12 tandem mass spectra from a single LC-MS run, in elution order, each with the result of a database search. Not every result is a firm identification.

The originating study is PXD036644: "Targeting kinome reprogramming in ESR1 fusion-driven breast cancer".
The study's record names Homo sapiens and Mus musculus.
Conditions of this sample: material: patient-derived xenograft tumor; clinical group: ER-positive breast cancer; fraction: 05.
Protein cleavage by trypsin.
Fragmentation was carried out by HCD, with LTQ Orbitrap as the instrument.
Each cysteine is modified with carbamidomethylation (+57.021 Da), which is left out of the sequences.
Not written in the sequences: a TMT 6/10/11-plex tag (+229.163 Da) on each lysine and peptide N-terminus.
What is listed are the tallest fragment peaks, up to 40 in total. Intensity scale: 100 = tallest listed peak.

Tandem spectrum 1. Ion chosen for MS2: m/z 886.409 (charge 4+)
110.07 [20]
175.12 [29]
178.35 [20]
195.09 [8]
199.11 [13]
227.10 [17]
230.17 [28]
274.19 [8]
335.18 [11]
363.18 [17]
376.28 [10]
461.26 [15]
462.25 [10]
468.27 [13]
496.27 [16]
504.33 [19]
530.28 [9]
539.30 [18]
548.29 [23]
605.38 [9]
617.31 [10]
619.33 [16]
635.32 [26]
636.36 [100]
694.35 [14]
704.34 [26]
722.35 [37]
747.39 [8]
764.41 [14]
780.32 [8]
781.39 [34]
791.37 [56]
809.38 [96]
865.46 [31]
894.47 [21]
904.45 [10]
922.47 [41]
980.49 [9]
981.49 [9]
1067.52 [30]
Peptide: SGSSSSSIPESQSNHSNQSDSGVSDTQPAGHVR - strong
Fragment ions: 636.36 [y6], 809.38 [b7], 791.37 [b7-H2O], 922.47 [b8], 722.35 [b6], 781.39 [a7], 865.46 [y8], 1067.52 [y10], 175.12 [y1], 230.17 [tag ion], 635.32 [b5], 704.34 [b6-H2O], 548.29 [b4], 894.47 [a8], 110.07 [imm. H], 539.30 [y5], 227.10 [int. PE], 363.18 [int. PAGH], 619.33 [y6-NH3], 461.26 [b3], 694.35 [a6], 764.41 [y7], 468.27 [y4], 199.11 [int. PE-CO], 904.45 [b8-H2O], 617.31 [b5-H2O], 462.25 [int. PAGHV], 981.49 [y9 isotope], 530.28 [b4-H2O], 980.49 [y9], 747.39 [y7-NH3], 274.19 [y2], 195.09 [int. GH]

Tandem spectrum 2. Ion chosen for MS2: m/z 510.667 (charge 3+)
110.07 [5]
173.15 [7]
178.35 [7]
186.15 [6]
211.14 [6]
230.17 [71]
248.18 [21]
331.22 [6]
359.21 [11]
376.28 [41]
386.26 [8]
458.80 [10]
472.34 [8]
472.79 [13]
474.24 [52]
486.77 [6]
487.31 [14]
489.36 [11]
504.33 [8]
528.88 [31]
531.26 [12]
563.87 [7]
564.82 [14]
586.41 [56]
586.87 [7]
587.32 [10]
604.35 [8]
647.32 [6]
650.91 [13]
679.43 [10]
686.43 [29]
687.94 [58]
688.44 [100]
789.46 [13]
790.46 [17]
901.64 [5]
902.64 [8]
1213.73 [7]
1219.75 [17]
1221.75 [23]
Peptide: EDIKPLK - very strong
Fragment ions: 230.17 [tag ion], 586.41 [y3], 474.24 [b2], 376.28 [y1], 528.88 [y5^2+], 472.79 [b4^2+], 489.36 [y2], 359.21 [b1], 587.32 [b3], 472.34 [y4^2+], 331.22 [a1]

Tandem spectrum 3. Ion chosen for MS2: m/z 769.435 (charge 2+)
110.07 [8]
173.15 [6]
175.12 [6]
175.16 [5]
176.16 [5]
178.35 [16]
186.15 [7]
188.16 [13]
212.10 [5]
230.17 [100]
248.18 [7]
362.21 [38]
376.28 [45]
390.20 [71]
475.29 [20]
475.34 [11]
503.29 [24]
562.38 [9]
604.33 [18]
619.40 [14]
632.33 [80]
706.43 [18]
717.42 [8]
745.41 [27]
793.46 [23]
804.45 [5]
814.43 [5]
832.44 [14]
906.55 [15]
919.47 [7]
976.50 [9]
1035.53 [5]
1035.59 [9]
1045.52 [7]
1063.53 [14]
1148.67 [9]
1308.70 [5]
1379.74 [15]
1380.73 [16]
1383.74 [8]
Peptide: CIELSSGSVK - very strong
Fragment ions: 230.17 [tag ion], 632.33 [b3], 390.20 [b1], 376.28 [y1], 362.21 [a1], 745.41 [b4], 503.29 [b2], 793.46 [y6], 475.29 [a2], 706.43 [y5], 604.33 [a3], 906.55 [y7], 1063.53 [b8], 619.40 [y4], 832.44 [b5], 475.34 [y2], 562.38 [y3], 1035.59 [y8], 976.50 [b7], 1148.67 [y9], 717.42 [a4], 1045.52 [b8-H2O], 919.47 [b6], 804.45 [a5], 1035.53 [a8], 814.43 [b5-H2O]

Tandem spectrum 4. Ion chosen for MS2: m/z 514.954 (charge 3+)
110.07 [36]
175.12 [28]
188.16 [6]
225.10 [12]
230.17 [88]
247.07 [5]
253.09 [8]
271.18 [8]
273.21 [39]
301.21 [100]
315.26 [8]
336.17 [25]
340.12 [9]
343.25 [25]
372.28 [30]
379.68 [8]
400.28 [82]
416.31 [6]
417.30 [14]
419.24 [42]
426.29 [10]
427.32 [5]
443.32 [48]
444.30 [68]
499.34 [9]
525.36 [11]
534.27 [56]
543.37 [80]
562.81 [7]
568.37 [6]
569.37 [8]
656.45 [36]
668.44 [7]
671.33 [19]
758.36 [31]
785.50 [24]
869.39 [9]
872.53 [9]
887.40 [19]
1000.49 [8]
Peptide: LTVLESHDMLR - very strong
Fragment ions: 230.17 [tag ion], 543.37 [b3], 444.30 [b2], 534.27 [y4], 419.24 [y3], 656.45 [b4], 110.07 [imm. H], 758.36 [y6], 175.12 [y1], 336.17 [y5^2+], 343.25 [b1], 785.50 [b5], 671.33 [y5], 887.40 [y7], 225.10 [int. SH], 525.36 [b3-H2O], 426.29 [b2-H2O], 872.53 [b6], 869.39 [y7-H2O], 340.12 [int. SHD], 379.68 [y6^2+], 315.26 [a1], 253.09 [int. HD], 271.18 [y2-NH3], 1000.49 [y8], 562.81 [b8^2+], 416.31 [a2], 247.07 [int. DM]

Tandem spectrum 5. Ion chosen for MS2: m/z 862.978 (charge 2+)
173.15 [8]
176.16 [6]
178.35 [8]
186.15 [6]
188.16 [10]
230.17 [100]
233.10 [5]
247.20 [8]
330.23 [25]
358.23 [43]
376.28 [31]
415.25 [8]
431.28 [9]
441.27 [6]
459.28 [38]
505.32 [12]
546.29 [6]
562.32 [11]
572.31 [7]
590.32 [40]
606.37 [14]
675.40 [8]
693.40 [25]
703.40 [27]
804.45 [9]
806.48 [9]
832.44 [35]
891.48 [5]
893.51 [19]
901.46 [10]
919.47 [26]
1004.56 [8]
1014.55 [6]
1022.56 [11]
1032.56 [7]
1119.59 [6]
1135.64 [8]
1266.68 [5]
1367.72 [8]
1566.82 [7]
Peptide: QTMLESLSTEK - very strong
Fragment ions: 230.17 [tag ion], 358.23 [b1], 590.32 [b3], 459.28 [b2], 832.44 [b5], 376.28 [y1], 703.40 [b4], 919.47 [b6], 330.23 [a1], 693.40 [y4], 893.51 [y6], 606.37 [y3], 505.32 [y2], 562.32 [a3], 1022.56 [y7], 901.46 [b6-H2O], 431.28 [a2], 806.48 [y5], 804.45 [a5], 675.40 [a4], 1367.72 [y10], 1135.64 [y8], 572.31 [b3-H2O], 1032.56 [b7], 1014.55 [b7-H2O], 441.27 [b2-H2O], 1119.59 [b8], 891.48 [a6], 1266.68 [y9], 233.10 [int. TM]

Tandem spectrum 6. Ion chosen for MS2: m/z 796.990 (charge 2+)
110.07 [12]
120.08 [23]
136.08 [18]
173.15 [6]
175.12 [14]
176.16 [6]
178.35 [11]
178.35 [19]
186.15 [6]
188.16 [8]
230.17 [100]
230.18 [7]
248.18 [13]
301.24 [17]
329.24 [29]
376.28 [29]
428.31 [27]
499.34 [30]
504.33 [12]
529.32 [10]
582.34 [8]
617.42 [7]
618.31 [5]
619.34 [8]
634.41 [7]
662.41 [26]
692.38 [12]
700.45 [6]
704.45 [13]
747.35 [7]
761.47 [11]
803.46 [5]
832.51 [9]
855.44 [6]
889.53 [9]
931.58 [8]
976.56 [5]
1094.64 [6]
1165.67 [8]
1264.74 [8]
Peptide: VVAYVQSLQK - very strong
Fragment ions: 230.17 [tag ion], 499.34 [b3], 376.28 [y1], 329.24 [b1], 428.31 [b2], 662.41 [b4], 136.08 [imm. Y], 301.24 [a1], 704.45 [y4], 504.33 [y2], 761.47 [b5], 889.53 [b6], 832.51 [y5], 1165.67 [y8], 931.58 [y6], 1264.74 [y9], 617.42 [y3], 634.41 [a4], 1094.64 [y7], 976.56 [b7]

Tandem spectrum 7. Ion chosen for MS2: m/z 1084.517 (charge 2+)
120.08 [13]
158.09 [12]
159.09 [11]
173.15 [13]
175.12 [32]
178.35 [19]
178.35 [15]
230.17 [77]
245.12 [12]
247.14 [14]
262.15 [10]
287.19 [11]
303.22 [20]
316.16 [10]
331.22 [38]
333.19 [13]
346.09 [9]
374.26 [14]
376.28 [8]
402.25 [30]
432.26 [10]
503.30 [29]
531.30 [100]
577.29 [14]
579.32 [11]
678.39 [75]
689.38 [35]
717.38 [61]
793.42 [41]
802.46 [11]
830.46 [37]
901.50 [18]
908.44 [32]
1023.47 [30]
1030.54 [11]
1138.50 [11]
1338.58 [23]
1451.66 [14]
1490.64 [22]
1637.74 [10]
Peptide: TAEWIAEDDDDVFVASR - very strong
Fragment ions: 531.30 [b3], 230.17 [tag ion], 678.39 [y6], 717.38 [b4], 793.42 [y7], 331.22 [b1], 830.46 [b5], 689.38 [a4], 908.44 [y8], 175.12 [y1], 1023.47 [y9], 402.25 [b2], 503.30 [a3], 1338.58 [y12], 1490.64 [b11], 303.22 [a1], 901.50 [b6], 247.14 [int. VF], 1451.66 [y13], 374.26 [a2], 333.19 [y3], 120.08 [imm. F], 158.09 [y1-NH3], 245.12 [y2-NH3], 1138.50 [y10], 802.46 [a5], 159.09 [imm. W], 1030.54 [b7], 579.32 [y5], 1637.74 [y14], 432.26 [y4], 316.16 [y3-NH3], 262.15 [y2], 346.09 [int. DDD]

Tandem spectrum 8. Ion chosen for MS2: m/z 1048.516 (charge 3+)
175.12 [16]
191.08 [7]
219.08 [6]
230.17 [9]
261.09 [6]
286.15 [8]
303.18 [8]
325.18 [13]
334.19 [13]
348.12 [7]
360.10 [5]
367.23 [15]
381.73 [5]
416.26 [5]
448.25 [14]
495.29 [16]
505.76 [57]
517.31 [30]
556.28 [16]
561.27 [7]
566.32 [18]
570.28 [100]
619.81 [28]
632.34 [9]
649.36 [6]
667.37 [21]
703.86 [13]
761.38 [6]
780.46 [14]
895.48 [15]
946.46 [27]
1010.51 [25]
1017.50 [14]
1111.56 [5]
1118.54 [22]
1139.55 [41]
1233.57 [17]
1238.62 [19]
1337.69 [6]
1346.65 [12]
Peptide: HQATIDDEVVSMEILDTAGQEDTIQR - very strong
Fragment ions: 570.28 [b8^2+], 505.76 [b7^2+], 1139.55 [b8], 517.31 [y4], 619.81 [b9^2+], 946.46 [y8], 1010.51 [b7], 1118.54 [y10], 667.37 [b4], 1238.62 [b9], 566.32 [b3], 1233.57 [y11], 495.29 [b2], 175.12 [y1], 895.48 [b6], 367.23 [b1], 780.46 [b5], 1017.50 [y9], 448.25 [b6^2+], 703.86 [b11-H2O^2+], 334.19 [b4^2+], 325.18 [b4-H2O^2+], 1346.65 [y12], 632.34 [y5], 230.17 [tag ion], 303.18 [y2], 286.15 [y2-NH3], 348.12 [int. SME], 561.27 [b8-H2O^2+], 191.08 [int. SM-CO], 261.09 [int. ME], 219.08 [int. SM], 649.36 [b4-H2O], 1337.69 [b10], 761.38 [y6], 360.10 [int. DDE], 1111.56 [a8], 381.73 [b5-H2O^2+], 416.26 [y3]

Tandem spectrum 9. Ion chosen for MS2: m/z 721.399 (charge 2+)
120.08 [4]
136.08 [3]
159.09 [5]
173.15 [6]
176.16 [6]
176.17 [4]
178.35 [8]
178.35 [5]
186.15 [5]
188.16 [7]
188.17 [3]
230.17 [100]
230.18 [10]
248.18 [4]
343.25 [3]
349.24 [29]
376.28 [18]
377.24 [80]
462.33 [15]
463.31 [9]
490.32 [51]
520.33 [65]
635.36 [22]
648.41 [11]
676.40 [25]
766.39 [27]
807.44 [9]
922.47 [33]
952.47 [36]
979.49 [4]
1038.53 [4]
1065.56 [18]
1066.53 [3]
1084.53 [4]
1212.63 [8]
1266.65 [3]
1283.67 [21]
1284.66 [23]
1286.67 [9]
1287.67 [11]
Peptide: FIWMDGSK - very strong
Fragment ions: 230.17 [tag ion], 377.24 [b1], 520.33 [y3], 490.32 [b2], 952.47 [y6], 922.47 [b5], 349.24 [a1], 766.39 [y5], 676.40 [b3], 635.36 [y4], 1065.56 [y7], 376.28 [y1], 462.33 [a2], 648.41 [a3], 807.44 [b4], 463.31 [y2], 159.09 [imm. W], 979.49 [b6], 120.08 [imm. F], 1038.53 [a7], 1066.53 [b7]

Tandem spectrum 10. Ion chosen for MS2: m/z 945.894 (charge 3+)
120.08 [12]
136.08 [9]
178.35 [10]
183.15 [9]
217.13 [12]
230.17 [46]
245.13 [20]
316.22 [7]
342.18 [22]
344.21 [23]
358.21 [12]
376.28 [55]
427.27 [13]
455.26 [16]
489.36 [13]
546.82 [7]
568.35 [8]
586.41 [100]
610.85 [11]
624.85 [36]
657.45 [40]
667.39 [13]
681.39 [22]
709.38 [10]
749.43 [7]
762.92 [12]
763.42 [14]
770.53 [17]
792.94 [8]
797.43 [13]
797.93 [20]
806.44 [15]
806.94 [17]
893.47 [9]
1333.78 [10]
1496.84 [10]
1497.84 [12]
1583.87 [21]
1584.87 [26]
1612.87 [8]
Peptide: NPERPSPIQLYSPPFILAPIK - strong
Fragment ions: 586.41 [y3], 376.28 [y1], 230.17 [tag ion], 657.45 [y4], 624.85 [b9^2+], 344.21 [b1], 342.18 [int. PPF], 681.39 [b10^2+], 797.93 [b12-H2O^2+ isotope], 245.13 [int. PF], 770.53 [y5], 806.94 [b12^2+ isotope], 455.26 [int. PPFI], 806.44 [b12^2+], 763.42 [b11^2+ isotope], 797.43 [b12-H2O^2+], 489.36 [y2], 120.08 [imm. F], 762.92 [b11^2+], 217.13 [int. PF-CO], 358.21 [int. PFI], 709.38 [b4-NH3], 136.08 [imm. Y], 893.47 [b6-NH3], 568.35 [int. PPFIL], 316.22 [a1]

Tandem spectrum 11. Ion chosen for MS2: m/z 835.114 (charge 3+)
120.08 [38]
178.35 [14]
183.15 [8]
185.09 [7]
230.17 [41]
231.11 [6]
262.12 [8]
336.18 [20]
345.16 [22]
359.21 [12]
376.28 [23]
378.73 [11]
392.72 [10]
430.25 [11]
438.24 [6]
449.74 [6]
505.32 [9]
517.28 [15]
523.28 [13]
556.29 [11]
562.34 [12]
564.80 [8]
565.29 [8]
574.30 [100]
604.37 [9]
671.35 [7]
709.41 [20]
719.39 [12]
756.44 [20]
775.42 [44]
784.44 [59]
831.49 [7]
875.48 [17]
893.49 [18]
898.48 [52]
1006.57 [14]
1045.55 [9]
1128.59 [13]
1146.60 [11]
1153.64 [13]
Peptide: NLFINPSPLPDLSWGCSK - weak or EDQPRCQSLDSALLERK - very weak
Different peptides fit this precursor.
Fragment ions (best match): 230.17 [tag ion], 120.08 [imm. F], 376.28 [y1], 604.37 [b3], 831.49 [b5]

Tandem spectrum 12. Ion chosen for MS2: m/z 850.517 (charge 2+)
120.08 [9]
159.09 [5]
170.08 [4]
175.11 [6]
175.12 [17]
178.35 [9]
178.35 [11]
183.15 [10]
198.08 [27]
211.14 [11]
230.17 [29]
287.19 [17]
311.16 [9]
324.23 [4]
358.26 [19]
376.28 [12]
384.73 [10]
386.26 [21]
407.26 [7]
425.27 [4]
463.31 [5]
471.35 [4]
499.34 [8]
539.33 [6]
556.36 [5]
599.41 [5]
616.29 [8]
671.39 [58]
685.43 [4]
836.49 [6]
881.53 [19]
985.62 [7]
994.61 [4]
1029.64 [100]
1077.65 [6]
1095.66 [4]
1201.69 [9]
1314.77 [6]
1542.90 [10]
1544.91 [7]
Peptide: GVIGDPLLTLFVAR - very strong
Fragment ions: 1029.64 [y9], 671.39 [b5], 230.17 [tag ion], 386.26 [b2], 358.26 [a2], 881.53 [b7], 175.12 [y1], 287.19 [b1], 211.14 [int. PL], 183.15 [int. PL-CO], 120.08 [imm. F], 1201.69 [y11], 499.34 [b3], 1314.77 [y12], 1077.65 [b9-H2O], 556.36 [b4], 685.43 [int. PLLTLF], 425.27 [int. PLLT], 1095.66 [b9], 324.23 [int. PLL], 994.61 [b8], 471.35 [a3]